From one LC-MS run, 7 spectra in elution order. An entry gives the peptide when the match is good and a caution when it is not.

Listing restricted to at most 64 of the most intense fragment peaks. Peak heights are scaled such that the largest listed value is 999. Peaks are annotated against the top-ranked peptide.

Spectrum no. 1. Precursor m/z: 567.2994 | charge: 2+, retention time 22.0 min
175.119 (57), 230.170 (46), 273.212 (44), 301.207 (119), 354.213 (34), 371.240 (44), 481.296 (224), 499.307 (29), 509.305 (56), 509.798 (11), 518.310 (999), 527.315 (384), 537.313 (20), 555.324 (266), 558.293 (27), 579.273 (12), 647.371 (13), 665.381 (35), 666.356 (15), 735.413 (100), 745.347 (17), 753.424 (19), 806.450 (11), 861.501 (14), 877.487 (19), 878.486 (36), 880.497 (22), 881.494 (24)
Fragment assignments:
mz,ion
175.119,y_1
371.240,y_3
555.324,y_5
301.207,b_1
579.273,b_3
354.213,y_3-NH3
537.313,y_5-H2O
735.413,y_7-H3PO4
481.296,b_3-H3PO4
665.381,b_5-H3PO4
745.347,b_5-H2O
861.501,b_7-H3PO4
273.212,a_1
518.310,parent-H3PO4++
558.293,parent-H2O++
230.170,cleaved tag
First choice: (+229.16)-APT(+79.97)PSPVR
Estimated confidence: very strong, 98%
Other contenders: none
Intensity explained: 76%
Protein: Titin (Ttn, A2ASS6)
Location: 297-304

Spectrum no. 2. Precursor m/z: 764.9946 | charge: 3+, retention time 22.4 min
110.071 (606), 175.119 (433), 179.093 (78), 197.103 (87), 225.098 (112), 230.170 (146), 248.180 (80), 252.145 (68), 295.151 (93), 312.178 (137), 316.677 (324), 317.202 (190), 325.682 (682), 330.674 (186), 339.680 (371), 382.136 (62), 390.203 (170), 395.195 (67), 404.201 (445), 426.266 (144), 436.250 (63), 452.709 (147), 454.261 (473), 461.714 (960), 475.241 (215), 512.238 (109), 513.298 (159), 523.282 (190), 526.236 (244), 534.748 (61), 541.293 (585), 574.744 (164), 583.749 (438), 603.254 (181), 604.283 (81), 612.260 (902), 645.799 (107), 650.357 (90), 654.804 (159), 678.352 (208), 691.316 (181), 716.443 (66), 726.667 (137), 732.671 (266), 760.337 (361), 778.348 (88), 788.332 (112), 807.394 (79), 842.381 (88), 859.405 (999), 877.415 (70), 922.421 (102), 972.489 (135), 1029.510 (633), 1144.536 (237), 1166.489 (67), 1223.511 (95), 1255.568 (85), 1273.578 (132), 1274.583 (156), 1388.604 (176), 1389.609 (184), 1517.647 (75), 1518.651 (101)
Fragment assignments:
mz,ion
175.119,y_1
312.178,y_2
475.241,y_3
604.283,y_4
691.316,y_5
317.202,b_1
454.261,b_2
541.293,b_3
678.352,b_4
339.680,b_4++
807.394,b_5
404.201,b_5++
922.421,b_6
461.714,b_6++
526.236,b_7++
1166.489,b_8
583.749,b_8++
1223.511,b_9
612.260,b_9++
295.151,y_2-NH3
760.337,y_6-H3PO4
859.405,y_7-H3PO4
972.489,y_8-H3PO4
1029.510,y_9-H3PO4
1144.536,y_10-H3PO4
1273.578,y_11-H3PO4
1388.604,y_12-H3PO4
1517.647,y_13-H3PO4
436.250,b_2-H2O
523.282,b_3-H2O
330.674,b_4-H2O++
395.195,b_5-H2O++
452.709,b_6-H2O++
574.744,b_8-H2O++
603.254,b_9-H2O++
426.266,a_2
513.298,a_3
650.357,a_4
197.103,internal HS-CO
225.098,internal HS
382.136,internal HED
110.071,Imm-H
230.170,cleaved tag
1274.583,y_11-H3PO4 isotope
1389.609,y_12-H3PO4 isotope
1518.651,y_13-H3PO4 isotope
First choice: (+229.16)-SHSHEDEDGIVS(+79.97)SEYHR
Estimated confidence: strong, 90%
Other contenders: (+229.16)-SHSHEDEDGIVSS(+79.97)EYHR (very weak, 5%)
The site of the modification is ambiguous.
Intensity explained: 81%
Protein: Histidine rich calcium binding protein (Hrc, G5E8J6)
Location: 139-155

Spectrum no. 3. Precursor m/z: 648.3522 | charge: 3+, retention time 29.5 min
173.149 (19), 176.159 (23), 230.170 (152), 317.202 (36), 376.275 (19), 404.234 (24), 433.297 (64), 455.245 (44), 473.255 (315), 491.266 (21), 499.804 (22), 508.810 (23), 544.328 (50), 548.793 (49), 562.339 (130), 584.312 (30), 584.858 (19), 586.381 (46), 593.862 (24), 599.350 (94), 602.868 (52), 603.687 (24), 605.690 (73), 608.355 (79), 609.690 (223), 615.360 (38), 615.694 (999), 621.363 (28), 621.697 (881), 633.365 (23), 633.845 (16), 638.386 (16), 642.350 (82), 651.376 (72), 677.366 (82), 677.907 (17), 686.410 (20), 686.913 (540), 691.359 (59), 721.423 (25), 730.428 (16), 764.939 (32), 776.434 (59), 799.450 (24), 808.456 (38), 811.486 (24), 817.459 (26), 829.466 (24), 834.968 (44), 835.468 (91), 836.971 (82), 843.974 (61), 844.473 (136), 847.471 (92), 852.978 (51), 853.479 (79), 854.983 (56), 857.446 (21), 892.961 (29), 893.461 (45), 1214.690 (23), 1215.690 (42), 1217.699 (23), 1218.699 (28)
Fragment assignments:
mz,ion
376.275,y_1
433.297,y_2
562.339,y_3
677.366,y_4
776.434,y_5
847.471,y_6
602.868,y_7++
638.386,y_8++
686.913,y_9++
317.202,b_1
404.234,b_2
548.793,b_6++
584.312,b_7++
633.845,b_8++
691.359,b_9++
544.328,y_3-H2O
829.466,y_6-H2O
593.862,y_7-H2O++
677.907,y_9-H2O++
721.423,y_10-H3PO4++
764.939,y_11-H3PO4++
473.255,b_3-H3PO4
499.804,b_6-H3PO4++
584.858,b_8-H3PO4++
615.694,parent-H3PO4+++
642.350,parent-H2O+++
811.486,internal PAK(+229.16)AVD
230.170,cleaved tag
First choice: (+229.16)-SSS(+79.97)PAK(+229.16)AVDEGK(+229.16)
Estimated confidence: very strong, 99%
Other contenders: none
Intensity explained: 54%
Protein: Transport and Golgi organization protein 1 homolog (Mia3, Q8BI84)
Location: 1768-1779

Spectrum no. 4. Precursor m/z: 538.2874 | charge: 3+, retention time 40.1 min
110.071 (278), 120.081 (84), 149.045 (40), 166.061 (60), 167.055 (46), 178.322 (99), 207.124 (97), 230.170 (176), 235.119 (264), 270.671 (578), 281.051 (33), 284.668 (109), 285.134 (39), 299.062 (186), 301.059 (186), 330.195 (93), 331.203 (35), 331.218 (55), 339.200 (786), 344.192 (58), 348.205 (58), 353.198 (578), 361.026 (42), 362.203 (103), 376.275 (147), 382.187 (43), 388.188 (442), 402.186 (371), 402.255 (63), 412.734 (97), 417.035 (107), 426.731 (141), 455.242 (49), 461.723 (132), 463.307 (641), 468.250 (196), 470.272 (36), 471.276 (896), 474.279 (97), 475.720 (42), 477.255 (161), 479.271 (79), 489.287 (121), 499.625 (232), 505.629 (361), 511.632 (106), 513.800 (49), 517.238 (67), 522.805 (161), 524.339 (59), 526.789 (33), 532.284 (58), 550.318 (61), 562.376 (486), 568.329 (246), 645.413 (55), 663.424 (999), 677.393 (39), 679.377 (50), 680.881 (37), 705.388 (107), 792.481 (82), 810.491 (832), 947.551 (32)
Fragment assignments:
mz,ion
376.275,y_1
463.307,y_2
562.376,y_3
663.424,y_4
810.491,y_5
947.551,y_6
474.279,y_6++
522.805,y_7++
331.218,b_1
402.255,b_2
402.186,b_5++
475.720,b_6++
645.413,y_4-H2O
792.481,y_5-H2O
513.800,y_7-H2O++
471.276,b_3-H3PO4
568.329,b_4-H3PO4
705.388,b_5-H3PO4
353.198,b_5-H3PO4++
426.731,b_6-H3PO4++
477.255,b_7-H3PO4++
517.238,b_7-H2O++
526.789,b_8-H3PO4++
505.629,parent-H3PO4+++
532.284,parent-H2O+++
207.124,internal PH-CO
235.119,internal PH
285.134,internal HF
382.187,internal PHF
110.071,Imm-H
120.081,Imm-F
230.170,cleaved tag
First choice: (+229.16)-TAS(+79.97)PHFTVSK(+229.16)
Estimated confidence: very strong, 99%
Other contenders: none
Intensity explained: 64%
Protein: Titin (Ttn, A2ASS6)
Location: 812-821

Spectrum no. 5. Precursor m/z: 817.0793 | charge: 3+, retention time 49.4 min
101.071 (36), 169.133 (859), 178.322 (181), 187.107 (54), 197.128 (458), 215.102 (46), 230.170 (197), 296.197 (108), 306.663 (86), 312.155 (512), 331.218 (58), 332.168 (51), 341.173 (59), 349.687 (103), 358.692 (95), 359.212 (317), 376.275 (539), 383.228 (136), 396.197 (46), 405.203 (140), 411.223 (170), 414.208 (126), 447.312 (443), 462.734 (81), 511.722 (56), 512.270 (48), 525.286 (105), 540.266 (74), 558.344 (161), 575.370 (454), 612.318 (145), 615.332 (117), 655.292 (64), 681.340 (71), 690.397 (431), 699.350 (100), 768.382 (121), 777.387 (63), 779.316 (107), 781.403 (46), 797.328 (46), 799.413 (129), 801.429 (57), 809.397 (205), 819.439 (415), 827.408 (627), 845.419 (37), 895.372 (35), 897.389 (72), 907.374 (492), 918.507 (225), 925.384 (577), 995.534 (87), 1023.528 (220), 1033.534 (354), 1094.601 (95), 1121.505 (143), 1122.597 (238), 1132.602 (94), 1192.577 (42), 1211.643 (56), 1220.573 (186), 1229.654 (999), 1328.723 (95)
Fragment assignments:
mz,ion
376.275,y_1
447.312,y_2
575.370,y_3
690.397,y_4
819.439,y_5
918.507,y_6
1033.534,y_7
1132.602,y_8
1229.654,y_9
615.332,y_9++
1328.723,y_10
359.212,b_1
797.328,b_5
925.384,b_6
1121.505,b_8
1220.573,b_9
558.344,y_3-NH3
801.429,y_5-H2O
1211.643,y_9-H2O
525.286,b_3-H3PO4
612.318,b_4-H3PO4
699.350,b_5-H3PO4
779.316,b_5-H2O
827.408,b_6-H3PO4
907.374,b_6-H2O
1023.528,b_8-H3PO4
1122.597,b_9-H3PO4
331.218,a_1
897.389,a_6
1192.577,a_9
169.133,internal PV-CO
187.107,internal VD-CO
197.128,internal PV
215.102,internal VD
296.197,internal PVV
312.155,internal PVD
411.223,internal VPVD
540.266,internal PVDVE
655.292,internal PVDVED
101.071,Imm-Q
230.170,cleaved tag
First choice: (+229.16)-EPS(+79.97)SSQPVVPVDVEDQAK(+229.16)
Estimated confidence: strong, 85%
Other contenders: (+229.16)-EPSS(+79.97)SQPVVPVDVEDQAK(+229.16) (very weak, 10%)
The site of the modification is ambiguous.
Intensity explained: 83%
Protein: Pre-B-cell leukemia transcription factor-interacting protein 1 (Pbxip1, Q3TVI8)
Location: 162-179

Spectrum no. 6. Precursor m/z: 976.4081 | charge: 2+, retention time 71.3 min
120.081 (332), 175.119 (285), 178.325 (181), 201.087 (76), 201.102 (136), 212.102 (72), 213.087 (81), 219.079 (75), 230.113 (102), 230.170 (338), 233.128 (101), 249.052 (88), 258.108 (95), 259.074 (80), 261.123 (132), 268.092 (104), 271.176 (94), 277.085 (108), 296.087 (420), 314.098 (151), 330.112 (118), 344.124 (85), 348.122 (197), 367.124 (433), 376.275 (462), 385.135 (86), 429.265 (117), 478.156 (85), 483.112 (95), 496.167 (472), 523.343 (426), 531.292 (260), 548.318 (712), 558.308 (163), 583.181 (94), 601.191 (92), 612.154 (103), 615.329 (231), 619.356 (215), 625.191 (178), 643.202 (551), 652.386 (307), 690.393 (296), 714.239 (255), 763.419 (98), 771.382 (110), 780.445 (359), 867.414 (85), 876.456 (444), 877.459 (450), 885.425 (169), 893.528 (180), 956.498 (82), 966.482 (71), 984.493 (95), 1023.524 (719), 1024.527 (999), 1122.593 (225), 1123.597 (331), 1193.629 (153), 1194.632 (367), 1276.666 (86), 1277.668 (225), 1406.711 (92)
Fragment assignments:
mz,ion
175.119,y_1
548.318,y_4
619.356,y_5
690.393,y_6
876.456,y_8
1023.524,y_9
1122.593,y_10
1193.629,y_11
483.112,b_4
612.154,b_5
271.176,y_2-NH3
531.292,y_4-NH3
1276.666,y_12-CH4SO
314.098,b_3-H3PO4
385.135,b_4-H3PO4
258.108,internal GEA
330.112,internal AEM(+15.99)-H2O
348.122,internal AEM(+15.99)
120.081,Imm-F
877.459,y_8 isotope
First choice: (+42.01)-SS(+79.97)DAEM(+15.99)AVFGEAAPYLR
Estimated confidence: weak, 55%
Other contenders: (+42.01)-S(+79.97)SDAEM(+15.99)AVFGEAAPYLR (weak, 40%)
The site of the modification is ambiguous.

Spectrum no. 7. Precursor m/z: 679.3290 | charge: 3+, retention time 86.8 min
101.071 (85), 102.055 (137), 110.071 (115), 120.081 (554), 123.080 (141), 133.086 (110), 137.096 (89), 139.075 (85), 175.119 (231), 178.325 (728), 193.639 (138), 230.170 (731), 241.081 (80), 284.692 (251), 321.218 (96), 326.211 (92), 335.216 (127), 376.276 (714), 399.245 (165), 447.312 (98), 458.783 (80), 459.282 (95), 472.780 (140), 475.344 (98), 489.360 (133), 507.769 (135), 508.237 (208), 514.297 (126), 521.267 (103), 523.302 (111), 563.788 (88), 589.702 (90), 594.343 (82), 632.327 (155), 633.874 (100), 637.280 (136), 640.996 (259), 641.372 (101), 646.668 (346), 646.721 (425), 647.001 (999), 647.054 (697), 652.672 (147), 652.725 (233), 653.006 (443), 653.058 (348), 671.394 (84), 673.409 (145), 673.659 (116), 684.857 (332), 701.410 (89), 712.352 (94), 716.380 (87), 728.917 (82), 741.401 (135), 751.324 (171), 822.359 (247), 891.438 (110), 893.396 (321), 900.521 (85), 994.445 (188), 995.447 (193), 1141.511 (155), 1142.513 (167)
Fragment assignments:
mz,ion
175.119,y_1
508.237,y_4
637.280,y_5
751.324,y_6
822.359,y_7
893.396,y_8
994.445,y_9
1141.511,y_10
193.639,b_1++
284.692,b_3-H3PO4++
335.216,b_4-H3PO4++
399.245,b_5-H3PO4++
472.780,b_6-H3PO4++
523.302,b_7-H3PO4++
594.343,b_9-H3PO4++
646.668,parent-H3PO4+++
101.071,Imm-Q
102.055,Imm-E
120.081,Imm-F
230.170,cleaved tag
995.447,y_9 isotope
1142.513,y_10 isotope
First choice: (+229.16)-RLS(+79.97)TQFTAANELAC(+45.99)R
Estimated confidence: strong, 90%
Other contenders: (+229.16)-RLST(+79.97)QFTAANELAC(+45.99)R (very weak, 5%)
The site of the modification is ambiguous.
Intensity explained: 36%
Protein: Perilipin-1 (Plin1, Q8CGN5)
Location: 79-93

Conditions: Species: Mus musculus. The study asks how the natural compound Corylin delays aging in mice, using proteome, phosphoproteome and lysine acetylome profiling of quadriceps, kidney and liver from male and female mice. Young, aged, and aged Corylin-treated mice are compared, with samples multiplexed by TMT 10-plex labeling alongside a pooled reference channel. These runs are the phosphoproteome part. Recorded for this sample: strain: C57BL/6J; material: quadriceps muscle; extract: TiO2 phosphopeptide enrichment (acetyl-lysine flow-through); sex: female; mixed groups: young, aged, aged + Corylin, pooled reference. The peptides come from proteins digested with trypsin. The instrument used was Orbitrap Fusion Lumos.